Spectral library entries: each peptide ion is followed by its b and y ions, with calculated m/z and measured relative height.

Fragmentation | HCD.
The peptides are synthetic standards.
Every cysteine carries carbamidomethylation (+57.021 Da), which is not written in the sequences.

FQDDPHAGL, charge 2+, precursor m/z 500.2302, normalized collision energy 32
132.102 8 y1
189.123 4 y2
260.160 2 y3
276.134 25 b2
305.153 2 y6(2+)
370.654 2 b6(2+)
391.161 3 b3
397.219 16 y4
494.272 100 y5
506.188 6 b4
603.241 4 b5
609.299 3 y6
724.326 23 y7
852.385 5 y8

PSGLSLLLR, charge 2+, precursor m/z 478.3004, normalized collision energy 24
175.119 7 y1
185.092 39 b2
242.114 14 b3
288.203 5 y2
355.198 26 b4
401.287 11 y3
442.230 6 b5
514.371 15 y4
555.314 2 b6
601.403 66 y5
668.398 4 b7
714.487 10 y6
771.509 85 y7
781.482 1 b8
858.541 100 y8

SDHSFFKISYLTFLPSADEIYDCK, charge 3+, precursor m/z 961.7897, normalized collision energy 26
307.143 6 y2
340.125 2 b3
574.226 3 b5
585.234 7 y4
599.258 30 y10(2+)
655.800 7 y11(2+)
663.330 3 b11(2+)
698.318 2 y5
713.854 7 b12(2+)
721.294 8 b6
787.388 23 b13(2+)
843.930 15 b14(2+)
849.389 3 b7
942.387 3 y7
1013.424 3 y8
1100.456 6 y9
1197.509 100 y10
1310.593 10 y11
1457.662 3 y12
1558.709 2 y13

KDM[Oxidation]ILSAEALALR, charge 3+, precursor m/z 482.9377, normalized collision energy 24
175.119 12 y1
180.124 1 y3(2+)
236.666 13 y4(2+)
244.129 1 b2
252.628 1 b4(2+)
272.184 7 y5(2+)
288.203 26 y2
309.170 7 b5(2+)
336.706 2 y6(2+)
352.686 10 b6(2+)
359.240 100 y3
372.224 3 y7(2+)
388.205 2 b7(2+)
391.165 4 b3
415.740 2 y8(2+)
452.726 14 b8(2+)
472.324 91 y4
488.244 11 b9(2+)
504.249 37 b4
543.361 96 y5
544.786 2 b10(2+)
580.305 1 b11(2+)
617.333 30 b5
672.404 42 y6
704.365 25 b6
743.441 13 y7
775.402 41 b7
830.473 17 y8
904.444 40 b8
975.482 31 b9
1088.566 1 b10

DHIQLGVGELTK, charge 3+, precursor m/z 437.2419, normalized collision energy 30
147.113 28 y1
247.622 7 b4(2+)
248.160 27 y2
253.093 42 b2
274.158 2 y5(2+)
304.164 7 b5(2+)
332.674 3 b6(2+)
361.245 22 y3
366.177 41 b3
490.287 7 y4
494.236 89 b4
547.309 100 y5
607.320 10 b5
646.377 27 y6
664.341 43 b6
703.398 38 y7
816.483 3 y8

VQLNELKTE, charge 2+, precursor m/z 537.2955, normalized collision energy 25
148.060 7 y1
228.134 95 b2
249.108 20 y2
341.218 14 b3
367.190 1 y6(2+)
377.203 18 y3
413.245 1 b7(2+)
423.732 3 y7(2+)
455.261 4 b4
463.769 5 b8(2+)
487.761 15 y8(2+)
490.287 14 y4
584.304 6 b5
619.330 9 y5
697.388 7 b6
733.373 36 y6
825.483 4 b7
846.457 100 y7
926.531 4 b8
974.515 5 y8